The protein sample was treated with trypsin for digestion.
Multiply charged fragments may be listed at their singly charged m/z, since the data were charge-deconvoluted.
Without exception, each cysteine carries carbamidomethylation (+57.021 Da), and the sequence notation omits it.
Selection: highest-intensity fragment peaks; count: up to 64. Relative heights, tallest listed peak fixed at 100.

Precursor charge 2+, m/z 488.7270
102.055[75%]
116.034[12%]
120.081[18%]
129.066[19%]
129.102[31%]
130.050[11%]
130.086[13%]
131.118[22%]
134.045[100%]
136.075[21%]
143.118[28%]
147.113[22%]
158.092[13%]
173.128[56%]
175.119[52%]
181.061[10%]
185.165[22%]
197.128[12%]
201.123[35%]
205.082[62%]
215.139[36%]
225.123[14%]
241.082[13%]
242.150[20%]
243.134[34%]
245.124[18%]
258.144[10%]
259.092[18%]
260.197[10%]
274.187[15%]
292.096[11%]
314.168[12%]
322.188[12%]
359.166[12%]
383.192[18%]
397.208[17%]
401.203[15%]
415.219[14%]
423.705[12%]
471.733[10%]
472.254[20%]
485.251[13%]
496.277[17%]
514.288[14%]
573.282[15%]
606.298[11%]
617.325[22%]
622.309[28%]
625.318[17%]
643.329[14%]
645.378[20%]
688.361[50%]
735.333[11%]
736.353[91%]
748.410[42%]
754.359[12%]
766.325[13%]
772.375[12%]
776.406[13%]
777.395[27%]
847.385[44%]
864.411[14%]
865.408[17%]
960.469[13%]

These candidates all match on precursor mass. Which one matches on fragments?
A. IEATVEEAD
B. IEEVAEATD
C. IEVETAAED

Candidate A. b and y ions matched: 8 for A, 2 for B and 3 for C.

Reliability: almost certain, 98%
Labelled peaks: y1 134.05; imm E 102.06; y2 205.08; a2 215.14; b2 243.13; b4-H2O 397.21; b5-H2O 496.28; b6-H2O 625.32; EATV internal 401.20; b5 514.29; b4 415.22; b2-H2O 225.12; b6 643.33; b3 314.17; b7 772.38; b7-H2O 754.36; y1-H2O 116.03